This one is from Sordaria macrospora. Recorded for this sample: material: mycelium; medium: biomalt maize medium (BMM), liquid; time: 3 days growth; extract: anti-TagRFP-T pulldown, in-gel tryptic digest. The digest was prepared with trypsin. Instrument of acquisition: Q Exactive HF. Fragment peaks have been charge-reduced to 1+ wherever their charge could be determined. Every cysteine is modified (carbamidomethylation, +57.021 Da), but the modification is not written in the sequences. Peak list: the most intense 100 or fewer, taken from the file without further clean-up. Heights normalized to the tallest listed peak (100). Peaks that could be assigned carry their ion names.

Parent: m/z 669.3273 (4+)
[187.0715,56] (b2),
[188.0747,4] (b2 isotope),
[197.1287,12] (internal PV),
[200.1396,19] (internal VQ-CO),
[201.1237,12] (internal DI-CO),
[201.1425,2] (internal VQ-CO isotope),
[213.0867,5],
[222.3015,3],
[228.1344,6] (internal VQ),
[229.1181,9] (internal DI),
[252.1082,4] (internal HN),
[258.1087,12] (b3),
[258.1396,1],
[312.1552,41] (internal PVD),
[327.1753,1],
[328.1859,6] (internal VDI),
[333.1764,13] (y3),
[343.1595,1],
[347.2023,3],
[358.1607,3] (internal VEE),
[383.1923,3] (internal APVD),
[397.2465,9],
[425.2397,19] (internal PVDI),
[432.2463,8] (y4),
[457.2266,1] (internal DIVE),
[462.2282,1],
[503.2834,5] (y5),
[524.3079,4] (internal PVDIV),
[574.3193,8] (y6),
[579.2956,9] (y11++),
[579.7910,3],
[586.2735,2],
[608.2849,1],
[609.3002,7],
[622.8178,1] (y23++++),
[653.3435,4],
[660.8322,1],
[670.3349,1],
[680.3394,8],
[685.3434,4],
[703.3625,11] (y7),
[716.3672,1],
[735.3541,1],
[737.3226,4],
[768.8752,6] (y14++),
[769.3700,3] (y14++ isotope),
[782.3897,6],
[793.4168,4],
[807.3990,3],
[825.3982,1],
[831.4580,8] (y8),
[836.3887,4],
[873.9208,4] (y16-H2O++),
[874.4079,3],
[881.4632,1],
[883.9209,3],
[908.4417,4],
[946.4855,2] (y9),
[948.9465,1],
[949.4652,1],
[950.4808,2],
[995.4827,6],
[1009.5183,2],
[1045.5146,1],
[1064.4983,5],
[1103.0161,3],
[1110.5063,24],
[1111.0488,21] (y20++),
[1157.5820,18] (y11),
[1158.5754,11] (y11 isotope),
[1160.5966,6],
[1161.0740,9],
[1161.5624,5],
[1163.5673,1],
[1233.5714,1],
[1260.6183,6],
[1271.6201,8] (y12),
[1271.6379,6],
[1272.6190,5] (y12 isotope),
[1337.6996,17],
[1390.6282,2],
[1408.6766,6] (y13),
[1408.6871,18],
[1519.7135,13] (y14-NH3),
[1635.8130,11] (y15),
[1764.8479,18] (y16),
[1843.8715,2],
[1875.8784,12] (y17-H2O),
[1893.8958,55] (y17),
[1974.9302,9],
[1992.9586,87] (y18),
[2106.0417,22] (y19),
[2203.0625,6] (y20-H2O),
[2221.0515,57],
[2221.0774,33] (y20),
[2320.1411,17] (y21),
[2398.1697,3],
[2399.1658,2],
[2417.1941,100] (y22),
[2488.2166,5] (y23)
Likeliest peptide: DAAPVDIVEEVQHNPNDKEAAVGEK
Estimated probability: 0.99
Also possible: none close
Chemical formula: C113H180N32O43
Share of listed intensity explained: 72%
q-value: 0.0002
Source protein: Siderophore iron transporter (SMACR_06384, A0A8S8ZNW5)
Location: 11-35
Organism: Sordaria macrospora
Measured neutral mass: 2673.280 Da
Residues the ladder does not order: D1-A2, P15-N16, G23-K25